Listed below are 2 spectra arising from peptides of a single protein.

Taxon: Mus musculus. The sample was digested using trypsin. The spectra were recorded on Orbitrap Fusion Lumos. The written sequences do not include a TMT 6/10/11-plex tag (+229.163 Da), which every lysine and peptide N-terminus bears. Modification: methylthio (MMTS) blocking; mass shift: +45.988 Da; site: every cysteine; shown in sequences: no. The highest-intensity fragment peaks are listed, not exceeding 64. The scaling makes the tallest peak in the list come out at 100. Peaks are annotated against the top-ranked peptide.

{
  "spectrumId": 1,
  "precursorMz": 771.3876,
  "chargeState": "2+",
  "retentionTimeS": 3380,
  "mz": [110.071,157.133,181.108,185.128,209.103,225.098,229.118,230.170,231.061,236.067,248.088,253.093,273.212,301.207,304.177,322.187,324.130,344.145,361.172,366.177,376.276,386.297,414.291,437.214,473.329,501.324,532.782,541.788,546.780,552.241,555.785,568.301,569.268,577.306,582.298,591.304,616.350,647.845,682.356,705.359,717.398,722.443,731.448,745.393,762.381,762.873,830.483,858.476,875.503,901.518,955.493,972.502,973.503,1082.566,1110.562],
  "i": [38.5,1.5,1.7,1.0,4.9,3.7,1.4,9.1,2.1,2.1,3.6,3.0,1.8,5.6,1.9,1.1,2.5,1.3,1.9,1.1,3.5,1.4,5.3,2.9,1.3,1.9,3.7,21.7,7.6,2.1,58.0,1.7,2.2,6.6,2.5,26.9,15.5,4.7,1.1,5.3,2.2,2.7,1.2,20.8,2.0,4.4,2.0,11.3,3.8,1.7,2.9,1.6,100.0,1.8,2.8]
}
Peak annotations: 248.088: y2 +ND | 361.172: y3 +L | 569.268: y5 +HA | 301.207: b1 +A | 414.291: b2 +I | 501.324: b3 +S | 616.350: b4 +D | 745.393: b5 +E | 858.476: b6 +L | 973.503: b7 +D | 1110.562: b8 +H | 555.785: b8^2 | 591.304: b9^2 +A | 647.845: b10^2 +L | 231.061: y2-NH3 | 344.145: y3-NH3 | 552.241: y5-NH3 | 955.493: b7-H2O | 546.780: b8-H2O^2 | 582.298: b9-H2O^2 | 273.212: a1 | 386.297: a2 | 473.329: a3 | 717.398: a5 | 830.483: a6 | 1082.566: a8 | 762.381: precursor-H2O^2 | 762.873: precursor-NH3^2 | 157.133: internal AL-CO | 181.108: internal HA-CO | 185.128: internal AL | 209.103: internal HA | 225.098: internal DH-CO | 229.118: internal LD | 253.093: internal DH | 322.187: internal HAL | 324.130: internal DHA | 366.177: internal LDH | 437.214: internal LDHA | 110.071: immonium H | 230.170: tag ion
Best hit: AISDELDHALND - 99%

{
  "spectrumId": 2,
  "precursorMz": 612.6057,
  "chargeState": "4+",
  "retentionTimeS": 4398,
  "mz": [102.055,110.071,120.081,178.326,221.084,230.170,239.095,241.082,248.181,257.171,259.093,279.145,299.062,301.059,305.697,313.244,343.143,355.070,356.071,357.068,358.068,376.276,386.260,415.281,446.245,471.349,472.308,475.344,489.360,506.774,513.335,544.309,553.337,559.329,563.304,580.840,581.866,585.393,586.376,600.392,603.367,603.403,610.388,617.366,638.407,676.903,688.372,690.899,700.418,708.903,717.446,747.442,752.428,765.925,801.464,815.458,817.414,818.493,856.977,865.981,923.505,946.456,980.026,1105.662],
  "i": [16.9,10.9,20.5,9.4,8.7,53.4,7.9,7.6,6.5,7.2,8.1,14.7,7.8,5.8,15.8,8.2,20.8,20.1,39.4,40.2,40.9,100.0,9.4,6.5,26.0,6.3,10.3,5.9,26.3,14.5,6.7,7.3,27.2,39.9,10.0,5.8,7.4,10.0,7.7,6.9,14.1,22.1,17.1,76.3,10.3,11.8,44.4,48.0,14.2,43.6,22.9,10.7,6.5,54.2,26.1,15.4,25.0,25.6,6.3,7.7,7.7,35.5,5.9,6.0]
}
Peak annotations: 376.276: y1 +K | 489.360: y2 +L | 603.403: y3 +N | 717.446: y4 +N | 818.493: y5 +T | 446.245: b2 +SE | 559.329: b3 +L | 688.372: b4 +E | 817.414: b5 +E | 946.456: b6 +E | 708.903: b8^2 +LK | 765.925: b9^2 +N | 815.458: b10^2 +V | 865.981: b11^2 +T | 980.026: b13^2 +NN | 471.349: y2-H2O | 585.393: y3-H2O | 586.376: y3-NH3 | 700.418: y4-NH3 | 801.464: y5-NH3 | 856.977: b11-H2O^2 | 241.082: internal EE-H2O | 259.093: internal EE | 472.308: internal KN | 600.392: internal ELK | 102.055: immonium E | 230.170: tag ion
Best hit: SELEEELKNVTNNLK - 99%

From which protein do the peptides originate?
Tropomyosin alpha-3 chain (Tpm3, P21107).

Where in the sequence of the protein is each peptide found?
SELEEELKNVTNNLK (192-206), AISDELDHALND (270-281).

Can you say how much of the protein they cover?
In residues: 27 of 285, or 9%.